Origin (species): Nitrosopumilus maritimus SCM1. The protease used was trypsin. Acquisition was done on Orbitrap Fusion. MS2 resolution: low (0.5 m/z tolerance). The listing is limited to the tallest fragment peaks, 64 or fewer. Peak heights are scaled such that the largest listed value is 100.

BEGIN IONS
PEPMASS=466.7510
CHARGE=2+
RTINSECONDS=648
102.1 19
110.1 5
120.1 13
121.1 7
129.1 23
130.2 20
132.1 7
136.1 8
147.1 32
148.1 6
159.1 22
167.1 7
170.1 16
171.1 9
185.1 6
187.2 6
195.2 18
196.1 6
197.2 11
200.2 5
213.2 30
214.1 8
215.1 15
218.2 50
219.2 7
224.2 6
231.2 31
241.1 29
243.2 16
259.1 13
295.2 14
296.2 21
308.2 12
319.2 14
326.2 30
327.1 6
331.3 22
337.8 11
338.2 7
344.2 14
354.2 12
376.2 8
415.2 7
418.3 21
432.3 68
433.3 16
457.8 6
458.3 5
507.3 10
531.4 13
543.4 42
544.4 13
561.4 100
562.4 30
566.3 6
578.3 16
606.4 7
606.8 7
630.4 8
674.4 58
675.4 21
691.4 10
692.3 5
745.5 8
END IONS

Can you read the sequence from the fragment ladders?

Neutral mass 931.487 Da (precursor m/z 466.7510, 2+).

We read the y series from the C-terminus, starting from water plus a proton (19.018):
y1 147.1: +128.1 = K/Q
y2 218.2: +71.1 = A
y3 331.3: +113.1 = L/I
y4 432.3: +101.0 = T
y5 561.4: +129.1 = E
y6 674.4: +113.0 = L/I
From the final y ion to the full peptide (MH+): 258.1 = a gap consistent with E + E

These steps get as far as [258.1]LETLA(K/Q), leaving the gaps open. Mass does not tell L from I, so L stands for either.

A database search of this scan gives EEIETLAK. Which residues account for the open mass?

- EE: calculated 258.085, observed 258.1
Whole peptide: calculated 931.486 Da, measured 931.487.

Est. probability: 0.99
Annotation: 147.1 = y1+; 218.2 = y2+; 331.3 = y3+; 432.3 = y4+; 561.4 = y5+; 674.4 = y6+; 337.8 = y6++; 259.1 = b2+; 129.1 = y1-H2O+; 200.2 = y2-H2O+; 415.2 = y4-NH3+; 241.1 = b2-H2O+; 354.2 = b3-H2O+; 102.1 = a1+; 231.2 = a2+; 344.2 = a3+; 457.8 = parent-H2O++; 433.3 = y4+ iso1; 562.4 = y5+ iso1; 675.4 = y6+ iso1